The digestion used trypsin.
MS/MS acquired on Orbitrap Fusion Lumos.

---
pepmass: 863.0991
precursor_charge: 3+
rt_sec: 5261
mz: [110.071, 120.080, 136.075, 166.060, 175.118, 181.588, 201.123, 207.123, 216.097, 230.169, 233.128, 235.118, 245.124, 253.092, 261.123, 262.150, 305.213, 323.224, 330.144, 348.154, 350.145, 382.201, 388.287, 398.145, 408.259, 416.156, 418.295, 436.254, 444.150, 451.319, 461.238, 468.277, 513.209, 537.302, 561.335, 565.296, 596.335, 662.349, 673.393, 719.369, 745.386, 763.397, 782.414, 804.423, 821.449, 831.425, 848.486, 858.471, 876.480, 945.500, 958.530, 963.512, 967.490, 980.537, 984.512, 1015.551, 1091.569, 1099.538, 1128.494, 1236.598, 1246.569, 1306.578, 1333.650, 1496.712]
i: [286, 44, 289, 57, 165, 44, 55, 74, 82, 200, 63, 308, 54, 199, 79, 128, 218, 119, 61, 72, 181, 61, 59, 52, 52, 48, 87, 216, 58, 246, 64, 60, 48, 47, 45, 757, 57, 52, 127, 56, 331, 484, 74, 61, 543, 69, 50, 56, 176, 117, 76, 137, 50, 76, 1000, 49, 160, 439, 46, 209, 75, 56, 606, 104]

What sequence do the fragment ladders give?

Precursor record: m/z 863.0991 | charge 3+ | neutral mass 2586.275 Da.

y series, read from the C-terminus, starting from water plus a proton (19.018):
y1 175.118: +156.100 = R
y2 262.150: +87.032 = S
y(n) 561.335: +299.185 = an unassigned stretch
y(n) 821.449: +260.114 = a gap that could be L/I + M(+15.99), or P + Y
y(n) 984.512: +163.063 = Y
y(n) 1099.538: +115.026 = D
y(n) 1236.598: +137.060 = H
y(n) 1333.650: +97.052 = P
y(n) 1496.712: +163.062 = Y
From the final y ion to the whole peptide (MH+): 1090.57 = an unassigned stretch

Starting from a proton (1.007), the b series reads from the N-terminus:
b1 436.254: +435.247 = M with the terminal +304.21
b2 565.296: +129.042 = E
b3 662.349: +97.053 = P
b4 763.397: +101.048 = T
b5 876.480: +113.083 = L/I
b6 963.512: +87.032 = S
b7 1091.569: +128.057 = Q

Combined: (tmtpro)-MEPTLSQYPHDY[260.114][299.185]SR. These steps give only the mass of each gap. Each L may be isoleucine.

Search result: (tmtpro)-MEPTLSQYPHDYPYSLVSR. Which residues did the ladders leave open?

260.114 Da is PY, whose residues add up to 260.116.
299.185 Da is SLV, whose residues add up to 299.185.
The peptide's calculated mass is 2586.275 Da.

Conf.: secure
Assigned peaks:
175.12	y1
262.15	y2
561.34	y5
821.45	y7
984.51	y8
1099.54	y9
1236.60	y10
1333.65	y11
1496.71	y12
436.25	b1
565.30	b2
662.35	b3
763.40	b4
876.48	b5
963.51	b6
1091.57	b7
245.12	y2-NH3
804.42	y7-NH3
967.49	y8-NH3
745.39	b4-H2O
858.47	b5-H2O
945.50	b6-H2O
408.26	a1
537.30	a2
848.49	a5
201.12	int. LS
207.12	int. PH-CO
216.10	int. SQ
233.13	int. YP-CO
235.12	int. PH
253.09	int. HD
261.12	int. YP
330.14	int. PYS-H2O
348.15	int. PYS
350.15	int. PHD
416.16	int. HDY
461.24	int. PYSL
513.21	int. YPHD
110.07	imm(H)
136.08	imm(Y)
305.21	whole tag